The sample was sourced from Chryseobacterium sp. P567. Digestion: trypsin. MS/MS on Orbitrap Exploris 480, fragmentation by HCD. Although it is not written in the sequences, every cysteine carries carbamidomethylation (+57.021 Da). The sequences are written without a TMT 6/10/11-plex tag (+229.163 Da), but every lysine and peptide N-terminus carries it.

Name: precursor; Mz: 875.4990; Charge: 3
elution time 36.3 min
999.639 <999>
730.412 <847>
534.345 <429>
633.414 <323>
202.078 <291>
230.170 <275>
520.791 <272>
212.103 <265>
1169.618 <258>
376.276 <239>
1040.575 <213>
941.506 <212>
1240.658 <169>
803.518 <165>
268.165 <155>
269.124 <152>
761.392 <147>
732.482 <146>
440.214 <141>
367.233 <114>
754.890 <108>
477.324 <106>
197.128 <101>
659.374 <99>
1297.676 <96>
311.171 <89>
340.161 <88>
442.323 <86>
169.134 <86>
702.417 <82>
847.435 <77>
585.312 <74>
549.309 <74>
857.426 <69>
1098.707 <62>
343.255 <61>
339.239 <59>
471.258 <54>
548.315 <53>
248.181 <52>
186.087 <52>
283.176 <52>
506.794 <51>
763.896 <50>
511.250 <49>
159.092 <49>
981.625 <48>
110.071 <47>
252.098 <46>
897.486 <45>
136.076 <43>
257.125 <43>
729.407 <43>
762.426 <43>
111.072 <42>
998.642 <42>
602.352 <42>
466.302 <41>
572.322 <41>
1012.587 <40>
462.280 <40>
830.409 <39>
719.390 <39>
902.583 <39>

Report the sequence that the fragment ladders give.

At charge 3+, a precursor m/z of 875.4990 gives a neutral mass of 2623.475 Da.

From the C-terminus, the y series, with water plus one proton (19.018) as its origin:
y1 376.276: +357.258 = K(+229.16)
y2 477.324: +101.048 = T
y3 534.345: +57.021 = G
y4 633.414: +99.069 = V
y5 732.482: +99.068 = V
y6 803.518: +71.036 = A
y7 902.583: +99.065 = V
y8 999.639: +97.056 = P
y9 1098.707: +99.068 = V
Mass difference, last y ion to MH+: 1525.78 = residues not identified by this step

b ladder, starting at 1.007 for a proton, read from the N-terminus:
b1 343.255: +342.248 = L/I with the terminal +229.16
b2 442.323: +99.068 = V
b3 602.352: +160.029 = C(+57.02)
b4 659.374: +57.022 = G
b5 730.412: +71.038 = A
b7 941.506: +211.094 = possibly N + P
b8 1040.575: +99.069 = V
b9 1169.618: +129.043 = E
b10 1240.658: +71.040 = A
b11 1297.676: +57.018 = G

Joining the ladders at b 1297.676 and y 1098.707: 229.11 = possibly Q + T

Result: LVCGA<gap 211.094>VEAG<gap 229.11>VPVAVVGTK, incomplete where a mass is shown. Each L may be isoleucine.

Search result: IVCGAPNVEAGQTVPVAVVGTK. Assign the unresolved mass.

The gap of 211.094 is PN, calculated 211.096.
The gap of 229.11 is QT, calculated 229.106.
Calculated mass 2623.477 Da; observed 2623.475 Da.

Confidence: 99%
Assigned peaks: 169.13: VP-CO internal, 186.09: GQ internal, 197.13: VP internal, 212.10: PN internal, 230.17: whole tag, 257.13: AGQ internal, 268.17: PVA internal, 311.17: PNV internal, 340.16: GAPN internal, 343.26: b(1), 367.23: VPVA internal, 376.28: y(1), 440.21: PNVE internal, 442.32: b(2), 466.30: PVAVV internal, 477.32: y(2), 511.25: PNVEA internal, 534.35: y(3), 602.35: b(3), 633.41: y(4), 659.37: b(4), 702.42: a(5), 730.41: b(5), 732.48: y(5), 803.52: y(6), 902.58: y(7), 941.51: b(7), 981.63: y(8)-H2O, 999.64: y(8), 1012.59: a(8), 1040.58: b(8), 1098.71: y(9), 1169.62: b(9), 1240.66: b(10), 1297.68: b(11)